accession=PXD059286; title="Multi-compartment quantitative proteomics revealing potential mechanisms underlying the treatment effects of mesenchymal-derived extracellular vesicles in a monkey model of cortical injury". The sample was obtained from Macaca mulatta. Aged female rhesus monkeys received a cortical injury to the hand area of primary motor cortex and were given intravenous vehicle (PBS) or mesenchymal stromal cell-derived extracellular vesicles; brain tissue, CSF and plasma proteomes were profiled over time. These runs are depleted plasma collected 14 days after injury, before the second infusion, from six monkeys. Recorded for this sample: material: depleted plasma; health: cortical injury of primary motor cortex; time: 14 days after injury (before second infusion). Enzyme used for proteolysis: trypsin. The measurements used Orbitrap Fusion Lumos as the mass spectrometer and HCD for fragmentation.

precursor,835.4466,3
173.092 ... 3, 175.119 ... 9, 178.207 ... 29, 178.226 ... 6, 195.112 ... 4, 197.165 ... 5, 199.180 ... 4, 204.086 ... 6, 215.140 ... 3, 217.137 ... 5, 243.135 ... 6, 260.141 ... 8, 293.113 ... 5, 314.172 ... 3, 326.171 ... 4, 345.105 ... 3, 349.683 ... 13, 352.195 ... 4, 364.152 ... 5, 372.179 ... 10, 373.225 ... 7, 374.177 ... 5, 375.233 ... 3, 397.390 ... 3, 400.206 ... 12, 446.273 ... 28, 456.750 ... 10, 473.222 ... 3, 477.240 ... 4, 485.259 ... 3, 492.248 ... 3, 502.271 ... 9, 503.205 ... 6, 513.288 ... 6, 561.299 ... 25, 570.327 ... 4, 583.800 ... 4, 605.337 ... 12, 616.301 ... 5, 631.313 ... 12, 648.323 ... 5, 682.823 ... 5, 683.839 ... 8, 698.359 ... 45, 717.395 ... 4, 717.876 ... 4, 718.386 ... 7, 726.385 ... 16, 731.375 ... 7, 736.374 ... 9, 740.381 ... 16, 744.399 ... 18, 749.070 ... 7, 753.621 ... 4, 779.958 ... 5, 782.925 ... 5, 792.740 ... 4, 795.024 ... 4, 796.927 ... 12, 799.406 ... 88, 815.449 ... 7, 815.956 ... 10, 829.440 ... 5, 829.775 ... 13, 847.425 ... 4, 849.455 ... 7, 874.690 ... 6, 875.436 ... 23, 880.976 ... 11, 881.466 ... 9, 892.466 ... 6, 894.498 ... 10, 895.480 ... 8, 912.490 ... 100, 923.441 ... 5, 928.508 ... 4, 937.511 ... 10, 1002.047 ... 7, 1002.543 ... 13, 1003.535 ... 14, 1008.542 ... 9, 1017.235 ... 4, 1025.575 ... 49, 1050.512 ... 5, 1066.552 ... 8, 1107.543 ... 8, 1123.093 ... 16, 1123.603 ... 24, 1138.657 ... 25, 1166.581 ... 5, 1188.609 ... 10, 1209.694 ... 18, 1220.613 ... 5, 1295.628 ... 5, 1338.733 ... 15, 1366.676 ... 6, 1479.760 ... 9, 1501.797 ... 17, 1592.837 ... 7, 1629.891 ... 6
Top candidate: KMLEEIMKYEALILTHDASIR
Confidence: 99%
Elemental formula: C111H186N28O33S2 | Theoretical neutral mass: 2503.3179 Da | Precursor mass error: +0.0 ppm | Intensity explained: 79% | Neutral mass: 2503.318 Da
Fragment matches: {"175.119": "y1 +R", "375.233": "y3 +SI", "446.273": "y4 +A", "561.299": "y5 +D", "698.359": "y6 +H", "349.683": "y6++", "799.406": "y7 +T", "400.206": "y7++", "912.490": "y8 +L", "456.750": "y8++", "1025.575": "y9 +I", "513.288": "y9++", "1138.657": "y10 +L", "1209.694": "y11 +A", "1338.733": "y12 +E", "1501.797": "y13 +Y", "1629.891": "y14 +K", "815.449": "y14++", "880.976": "y15++ +M", "937.511": "y16++ +I", "1002.047": "y17++ +E", "1066.552": "y18++ +E", "1123.093": "y19++ +L", "749.070": "y19+++", "1188.609": "y20++ +M", "260.141": "b2 +KM", "373.225": "b3 +L", "502.271": "b4 +E", "631.313": "b5 +E", "744.399": "b6 +I", "875.436": "b7 +M", "1003.535": "b8 +K", "1166.581": "b9 +Y", "583.800": "b9++", "1295.628": "b10 +E", "648.323": "b10++", "1366.676": "b11 +A", "683.839": "b11++", "1479.760": "b12 +L", "740.381": "b12++", "1592.837": "b13 +I", "796.927": "b13++", "1008.542": "y9-NH3", "928.508": "y16-H2O++", "726.385": "b6-H2O", "731.375": "b12-H2O++", "829.440": "precursor-H2O+++", "829.775": "precursor-NH3+++", "215.140": "int(LT)", "243.135": "int(LE)", "293.113": "int(YE)", "314.172": "int(EAL)", "352.195": "int(LTH)", "364.152": "int(YEA)", "372.179": "int(LEE)", "374.177": "int(MLE)", "485.259": "int(LEEI)", "492.248": "int(KYEA)", "815.956": "y14++ M+1", "1002.543": "y17++ M+1", "1123.603": "y19++ M+1"}